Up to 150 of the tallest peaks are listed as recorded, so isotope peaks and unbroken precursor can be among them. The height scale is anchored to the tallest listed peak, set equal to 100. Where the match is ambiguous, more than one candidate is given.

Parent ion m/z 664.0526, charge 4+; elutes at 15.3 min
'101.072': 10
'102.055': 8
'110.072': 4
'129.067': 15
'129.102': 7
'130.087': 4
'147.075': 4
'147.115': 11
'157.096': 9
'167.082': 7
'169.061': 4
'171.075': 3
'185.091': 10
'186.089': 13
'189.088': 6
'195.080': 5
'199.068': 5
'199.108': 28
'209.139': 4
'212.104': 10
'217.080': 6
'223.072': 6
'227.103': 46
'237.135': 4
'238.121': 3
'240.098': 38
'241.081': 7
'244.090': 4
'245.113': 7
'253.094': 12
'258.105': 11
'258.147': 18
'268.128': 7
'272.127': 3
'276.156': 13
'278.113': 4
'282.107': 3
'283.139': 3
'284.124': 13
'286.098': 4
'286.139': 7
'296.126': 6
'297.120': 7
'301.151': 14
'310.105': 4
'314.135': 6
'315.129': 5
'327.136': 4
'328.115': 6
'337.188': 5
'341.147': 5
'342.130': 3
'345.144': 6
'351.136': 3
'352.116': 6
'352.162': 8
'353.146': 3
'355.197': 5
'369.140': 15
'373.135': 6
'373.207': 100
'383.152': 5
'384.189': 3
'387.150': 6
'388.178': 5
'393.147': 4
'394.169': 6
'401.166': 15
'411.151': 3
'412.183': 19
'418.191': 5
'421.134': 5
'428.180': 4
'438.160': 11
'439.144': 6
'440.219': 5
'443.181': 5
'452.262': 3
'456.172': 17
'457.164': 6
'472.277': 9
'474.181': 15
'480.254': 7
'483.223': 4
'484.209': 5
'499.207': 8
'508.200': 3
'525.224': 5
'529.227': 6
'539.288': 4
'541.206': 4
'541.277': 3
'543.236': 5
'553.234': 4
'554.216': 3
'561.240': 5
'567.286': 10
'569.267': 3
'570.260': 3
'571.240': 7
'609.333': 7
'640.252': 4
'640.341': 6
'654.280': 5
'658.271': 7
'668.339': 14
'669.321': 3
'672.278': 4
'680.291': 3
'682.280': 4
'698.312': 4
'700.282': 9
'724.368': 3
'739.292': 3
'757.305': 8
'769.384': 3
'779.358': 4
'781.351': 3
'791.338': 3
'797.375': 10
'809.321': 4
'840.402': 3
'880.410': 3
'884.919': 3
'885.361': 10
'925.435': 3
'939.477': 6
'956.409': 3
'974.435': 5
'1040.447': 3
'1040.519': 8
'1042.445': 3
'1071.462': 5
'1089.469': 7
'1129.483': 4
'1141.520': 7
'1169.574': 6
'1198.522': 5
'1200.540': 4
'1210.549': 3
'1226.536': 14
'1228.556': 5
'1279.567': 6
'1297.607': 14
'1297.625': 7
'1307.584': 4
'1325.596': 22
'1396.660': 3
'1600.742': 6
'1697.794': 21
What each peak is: 101.072 = imm. Q, 102.055 = a1, 110.072 = imm. H, 129.102 = y1-18, 130.087 = y1-17, 147.115 = y1, 240.098 = b2-18, 241.081 = b2-17, 258.105 = b2, 258.147 = y2-18, 268.128 = int(PST-18), 276.156 = y2, 284.124 = int(PEG), 286.139 = int(PST), 297.120 = int(EGQ-18), 314.135 = int(ESP), 315.129 = int(EGQ), 352.162 = int(DHV), 355.197 = y3-18, 369.140 = b3-18, 373.135 = int(DQE), 373.207 = y3, 384.189 = int(QAPS), 387.150 = b3, 401.166 = int(PSTD), 412.183 = int(PEGQ), 456.172 = b4-18, 457.164 = b4-17, 472.277 = y4, 474.181 = b4, 480.254 = int(KDHV), 529.227 = int(PSTDQ), 543.236 = a5, 553.234 = b5-18, 554.216 = b5-17, 571.240 = b5, 609.333 = y5, 658.271 = int(PSTDQE), 672.278 = a6, 698.312 = y12-17^2, 700.282 = b6, 724.368 = y6, 739.292 = b7-18, 757.305 = b7, 840.402 = y15-18^2, 884.919 = y16^2, 885.361 = b8, 939.477 = y8, 956.409 = b9, 1040.519 = y9, 1169.574 = y10, 1198.522 = y22^2, 1297.625 = y11, 1600.742 = y14, 1697.794 = y15
Best hit: EQESPEGQAPSTDQETSKDHVPEK, near certain, 99%
Modified residues: none
Chemical formula: C108H169N31O47
Error: +1.0 ppm
Explained intensity: 48%
Backbone bonds with an ion: 19 of 23
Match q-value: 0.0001
Organism: Oryctolagus cuniculus
Observed mass: 2652.181 Da

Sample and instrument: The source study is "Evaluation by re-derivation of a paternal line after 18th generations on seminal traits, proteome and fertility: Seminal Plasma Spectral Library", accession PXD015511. Sample origin: Oryctolagus cuniculus. Digestion protease: trypsin. Recorded on TripleTOF 5600.